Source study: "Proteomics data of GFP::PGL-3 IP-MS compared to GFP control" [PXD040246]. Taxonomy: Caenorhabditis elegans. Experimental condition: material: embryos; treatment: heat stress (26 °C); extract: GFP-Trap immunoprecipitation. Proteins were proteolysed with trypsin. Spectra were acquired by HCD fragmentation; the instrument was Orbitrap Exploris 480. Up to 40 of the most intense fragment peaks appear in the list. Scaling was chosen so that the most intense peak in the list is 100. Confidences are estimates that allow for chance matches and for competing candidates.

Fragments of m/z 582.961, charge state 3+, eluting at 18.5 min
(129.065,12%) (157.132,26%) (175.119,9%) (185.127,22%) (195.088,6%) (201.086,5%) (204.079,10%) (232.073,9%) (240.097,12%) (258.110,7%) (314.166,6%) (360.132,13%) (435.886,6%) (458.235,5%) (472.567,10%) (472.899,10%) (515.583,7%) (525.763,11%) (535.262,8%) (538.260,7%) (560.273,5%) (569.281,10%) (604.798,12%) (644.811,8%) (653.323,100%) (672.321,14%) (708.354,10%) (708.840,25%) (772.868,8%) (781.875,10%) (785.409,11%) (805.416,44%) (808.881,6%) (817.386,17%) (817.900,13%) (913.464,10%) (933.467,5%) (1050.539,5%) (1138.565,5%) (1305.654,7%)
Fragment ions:
175.119	y1 +R
535.262	y4 +C(+57.02)LS
672.321	y5 +H
785.409	y6 +L
913.464	y7 +Q
525.763	y8++ +H
569.281	y9++ +S
604.798	y10++ +A
1305.654	y11 +P
653.323	y11++
781.875	y13++ +EQ
817.386	y14++ +A
185.127	b2 +LA
314.166	b3 +E
560.273	y9-H2O++
644.811	y11-NH3++
708.354	y12-H2O++
708.840	y12-NH3++
772.868	y13-H2O++
808.881	y14-NH3++
157.132	a2
201.086	internal-AE
Interpretation: LAEQPASHQLHC(+57.02)LSR
Reliability: 99%
Formula: C73H119N25O23S
Calculated monoisotopic mass: 1745.8631 Da
Matched intensity: 65%
Bond coverage: 12 of 14
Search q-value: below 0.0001
From protein: TPR_REGION domain-containing protein (ttc-37, Q9BKR2)
Position in protein: 769-783
Observed mass: 1745.861 Da
Order not shown by the fragments: C12-S14